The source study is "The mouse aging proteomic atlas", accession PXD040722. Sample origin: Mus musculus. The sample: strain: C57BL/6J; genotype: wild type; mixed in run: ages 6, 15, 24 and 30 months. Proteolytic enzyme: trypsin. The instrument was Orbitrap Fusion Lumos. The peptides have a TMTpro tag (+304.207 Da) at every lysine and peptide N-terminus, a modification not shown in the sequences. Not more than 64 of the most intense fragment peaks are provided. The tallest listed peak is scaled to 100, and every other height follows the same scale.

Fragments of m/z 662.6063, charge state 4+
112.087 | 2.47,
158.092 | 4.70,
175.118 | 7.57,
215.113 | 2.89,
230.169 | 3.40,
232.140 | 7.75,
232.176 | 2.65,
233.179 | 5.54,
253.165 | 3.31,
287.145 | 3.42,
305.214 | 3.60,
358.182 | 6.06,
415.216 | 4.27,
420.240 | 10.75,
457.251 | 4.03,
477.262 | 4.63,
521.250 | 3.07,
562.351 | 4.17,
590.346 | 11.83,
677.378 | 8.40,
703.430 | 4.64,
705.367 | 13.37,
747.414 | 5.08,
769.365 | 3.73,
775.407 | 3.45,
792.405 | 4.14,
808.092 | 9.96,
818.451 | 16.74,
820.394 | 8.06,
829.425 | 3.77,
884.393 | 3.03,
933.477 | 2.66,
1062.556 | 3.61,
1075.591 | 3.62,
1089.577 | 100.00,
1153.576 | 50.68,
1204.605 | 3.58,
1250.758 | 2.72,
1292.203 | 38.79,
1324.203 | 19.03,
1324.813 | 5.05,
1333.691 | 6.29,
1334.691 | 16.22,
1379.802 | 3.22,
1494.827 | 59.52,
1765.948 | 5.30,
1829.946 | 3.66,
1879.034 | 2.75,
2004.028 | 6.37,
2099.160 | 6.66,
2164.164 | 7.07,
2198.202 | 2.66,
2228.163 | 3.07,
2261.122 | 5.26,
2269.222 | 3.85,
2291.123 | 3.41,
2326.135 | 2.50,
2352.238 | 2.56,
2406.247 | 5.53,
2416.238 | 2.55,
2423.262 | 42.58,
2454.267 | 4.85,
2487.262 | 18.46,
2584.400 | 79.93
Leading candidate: DGIIDKEDLRDTFAAM[Oxidation]GR
Conf.: firm
Modifications: oxidation on M16
Chemical formula: C101[13C]14H189N27[15N]4O37S
Mass error: +1.1 ppm
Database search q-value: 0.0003
Measured neutral mass: 2646.396 Da
Identified fragments:
112.087 | 2.47 "R-NH3 immonium",
158.092 | 4.70 "y1-NH3",
175.118 | 7.57 "y1",
215.113 | 2.89 "y2-NH3",
230.169 | 3.40 "unassigned",
232.140 | 7.75 "y2",
232.176 | 2.65 "unassigned",
233.179 | 5.54 "unassigned",
253.165 | 3.31 "unassigned",
287.145 | 3.42 "unassigned",
305.214 | 3.60 "intact tag",
358.182 | 6.06 "unassigned",
415.216 | 4.27 "unassigned",
420.240 | 10.75 "b1",
457.251 | 4.03 "y5-CH4SO",
477.262 | 4.63 "b2",
521.250 | 3.07 "y5",
562.351 | 4.17 "a3",
590.346 | 11.83 "b3",
677.378 | 8.40 "internal DKE",
703.430 | 4.64 "b4",
705.367 | 13.37 "y7-CH4SO",
747.414 | 5.08 "unassigned",
769.365 | 3.73 "y7",
775.407 | 3.45 "unassigned",
792.405 | 4.14 "internal DKED",
808.092 | 9.96 "unassigned",
818.451 | 16.74 "b5",
820.394 | 8.06 "y8-CH4SO",
829.425 | 3.77 "unassigned",
884.393 | 3.03 "y8",
933.477 | 2.66 "unassigned",
1062.556 | 3.61 "unassigned",
1075.591 | 3.62 "unassigned",
1089.577 | 100.00 "y10-CH4SO",
1153.576 | 50.68 "y10",
1204.605 | 3.58 "y11-CH4SO",
1250.758 | 2.72 "b6",
1292.203 | 38.79 "unassigned",
1324.203 | 19.03 "prec++",
1324.813 | 5.05 "unassigned",
1333.691 | 6.29 "unassigned",
1334.691 | 16.22 "unassigned",
1379.802 | 3.22 "b7",
1494.827 | 59.52 "b8",
1765.948 | 5.30 "y13-CH4SO",
1829.946 | 3.66 "y13",
1879.034 | 2.75 "b11",
2004.028 | 6.37 "unassigned",
2099.160 | 6.66 "unassigned",
2164.164 | 7.07 "y17-CH4SO",
2198.202 | 2.66 "b14",
2228.163 | 3.07 "y17",
2261.122 | 5.26 "unassigned",
2269.222 | 3.85 "b15",
2291.123 | 3.41 "unassigned",
2326.135 | 2.50 "unassigned",
2352.238 | 2.56 "unassigned",
2406.247 | 5.53 "unassigned",
2416.238 | 2.55 "unassigned",
2423.262 | 42.58 "unassigned",
2454.267 | 4.85 "unassigned",
2487.262 | 18.46 "unassigned",
2584.400 | 79.93 "unassigned"